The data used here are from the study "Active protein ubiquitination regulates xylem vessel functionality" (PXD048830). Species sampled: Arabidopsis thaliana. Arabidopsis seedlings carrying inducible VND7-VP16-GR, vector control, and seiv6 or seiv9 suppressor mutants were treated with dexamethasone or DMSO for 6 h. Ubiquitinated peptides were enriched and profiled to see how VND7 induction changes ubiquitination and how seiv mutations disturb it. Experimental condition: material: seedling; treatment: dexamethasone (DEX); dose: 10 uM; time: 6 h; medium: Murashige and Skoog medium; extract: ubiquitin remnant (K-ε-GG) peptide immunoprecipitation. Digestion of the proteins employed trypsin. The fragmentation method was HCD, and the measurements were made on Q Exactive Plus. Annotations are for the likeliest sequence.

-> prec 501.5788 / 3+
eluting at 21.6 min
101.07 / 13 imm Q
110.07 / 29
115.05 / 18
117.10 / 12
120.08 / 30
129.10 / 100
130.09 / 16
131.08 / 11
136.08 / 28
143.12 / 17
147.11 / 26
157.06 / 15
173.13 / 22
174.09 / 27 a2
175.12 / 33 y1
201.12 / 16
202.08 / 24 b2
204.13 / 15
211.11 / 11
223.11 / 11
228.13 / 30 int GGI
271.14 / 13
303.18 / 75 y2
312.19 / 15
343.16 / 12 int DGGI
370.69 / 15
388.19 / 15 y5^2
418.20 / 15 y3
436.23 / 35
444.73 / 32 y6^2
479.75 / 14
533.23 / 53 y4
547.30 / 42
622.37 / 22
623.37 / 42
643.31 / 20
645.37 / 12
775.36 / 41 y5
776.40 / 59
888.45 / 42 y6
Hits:
1. NSADGGILK[GG]DDQR - 99%
Formula: C59H99N21O25; Theoretical neutral mass: 1501.7121 Da; Mass error: +1.6 ppm; Bonds covered: 7 of 12; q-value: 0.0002; Precursor neutral mass: 1501.715 Da; Order not shown by the fragments: N1-S2, A3-I7